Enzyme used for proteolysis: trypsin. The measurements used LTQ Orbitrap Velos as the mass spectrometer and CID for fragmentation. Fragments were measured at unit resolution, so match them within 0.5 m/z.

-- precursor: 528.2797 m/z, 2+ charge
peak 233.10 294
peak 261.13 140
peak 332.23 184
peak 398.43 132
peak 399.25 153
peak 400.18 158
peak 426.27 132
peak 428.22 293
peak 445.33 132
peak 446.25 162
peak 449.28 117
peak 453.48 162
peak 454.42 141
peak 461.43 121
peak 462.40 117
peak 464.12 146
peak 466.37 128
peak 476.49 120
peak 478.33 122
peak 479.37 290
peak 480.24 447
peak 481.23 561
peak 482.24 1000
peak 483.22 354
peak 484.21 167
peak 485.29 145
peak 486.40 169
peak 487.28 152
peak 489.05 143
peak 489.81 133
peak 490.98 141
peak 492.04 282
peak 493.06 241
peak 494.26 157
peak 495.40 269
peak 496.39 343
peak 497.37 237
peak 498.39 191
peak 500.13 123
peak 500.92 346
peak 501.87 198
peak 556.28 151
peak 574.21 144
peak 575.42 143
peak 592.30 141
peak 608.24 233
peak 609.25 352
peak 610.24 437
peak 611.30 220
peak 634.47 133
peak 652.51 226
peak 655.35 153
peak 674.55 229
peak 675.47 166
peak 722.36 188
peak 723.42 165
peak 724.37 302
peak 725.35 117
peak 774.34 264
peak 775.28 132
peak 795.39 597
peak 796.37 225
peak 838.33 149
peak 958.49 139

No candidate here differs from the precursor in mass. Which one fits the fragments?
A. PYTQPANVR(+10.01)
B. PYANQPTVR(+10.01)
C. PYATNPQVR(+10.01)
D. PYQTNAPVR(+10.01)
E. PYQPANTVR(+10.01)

Select B (PYANQPTVR(+10.01)).

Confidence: very strong, 99%
Annotated peaks:
- 482.24: y4
- 610.24: y5
- 724.37: y6
- 795.39: y7
- 958.49: y8
- 480.24: y8 2+
- 261.13: b2
- 332.23: b3
- 446.25: b4
- 574.21: b5
- 428.22: b4-H2O
- 556.28: b5-H2O
- 233.10: a2
- 483.22: y4 isotope
- 611.30: y5 isotope
- 725.35: y6 isotope
- 796.37: y7 isotope